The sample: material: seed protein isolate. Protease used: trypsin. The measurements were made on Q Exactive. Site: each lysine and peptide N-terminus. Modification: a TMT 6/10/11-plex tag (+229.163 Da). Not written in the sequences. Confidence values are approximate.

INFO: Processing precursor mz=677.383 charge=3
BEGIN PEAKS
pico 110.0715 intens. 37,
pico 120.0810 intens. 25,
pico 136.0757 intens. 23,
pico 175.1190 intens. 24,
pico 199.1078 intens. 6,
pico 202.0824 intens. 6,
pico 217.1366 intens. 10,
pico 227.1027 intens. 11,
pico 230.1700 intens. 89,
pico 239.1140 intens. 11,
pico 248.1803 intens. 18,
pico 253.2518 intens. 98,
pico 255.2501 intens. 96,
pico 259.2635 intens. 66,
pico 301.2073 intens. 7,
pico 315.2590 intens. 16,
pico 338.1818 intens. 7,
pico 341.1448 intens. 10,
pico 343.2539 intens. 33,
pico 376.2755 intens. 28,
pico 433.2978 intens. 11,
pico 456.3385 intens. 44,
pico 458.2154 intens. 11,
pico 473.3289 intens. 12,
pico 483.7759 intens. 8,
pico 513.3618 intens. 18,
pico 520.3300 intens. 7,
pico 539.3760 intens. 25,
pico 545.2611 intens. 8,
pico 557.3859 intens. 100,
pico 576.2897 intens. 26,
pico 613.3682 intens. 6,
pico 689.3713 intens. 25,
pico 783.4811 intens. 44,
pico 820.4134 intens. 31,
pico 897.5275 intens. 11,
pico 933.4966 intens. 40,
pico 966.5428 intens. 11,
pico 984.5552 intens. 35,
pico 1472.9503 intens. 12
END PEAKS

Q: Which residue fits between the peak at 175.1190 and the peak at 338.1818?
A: The peaks are 163.0628 apart, matching tyrosine (Y) with residue mass 163.0633.

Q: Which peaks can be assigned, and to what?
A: 175.12: y1, 338.18: y2, 576.29: y4, 689.37: y5, 820.41: y6, 933.50: y7, 343.25: b1, 456.34: b2, 557.39: b3, 783.48: b5, 897.53: b6, 984.56: b7, 458.22: y3-NH3, 539.38: b3-H2O, 966.54: b7-H2O, 315.26: a1, 199.11: int TP, 202.08: int NS, 227.10: int PE, 239.11: int TH, 341.14: int PEN, 110.07: H immonium, 136.08: Y immonium, 230.17: tag ion

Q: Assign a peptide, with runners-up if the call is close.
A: ILTPENSLLMITHYR (confident)

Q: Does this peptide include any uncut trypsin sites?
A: Missed cleavages: none.

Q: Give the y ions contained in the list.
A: y1, y2, y4, y5, y6 and y7.

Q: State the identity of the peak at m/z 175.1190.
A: The ion observed at m/z 175.1190 is y1. It represents the last residue (R), charge 1+.

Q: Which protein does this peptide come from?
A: ABC transporter I member 6 (KIW84_070608, A0A9D4VGH4, Pisum sativum), residues 235 to 249.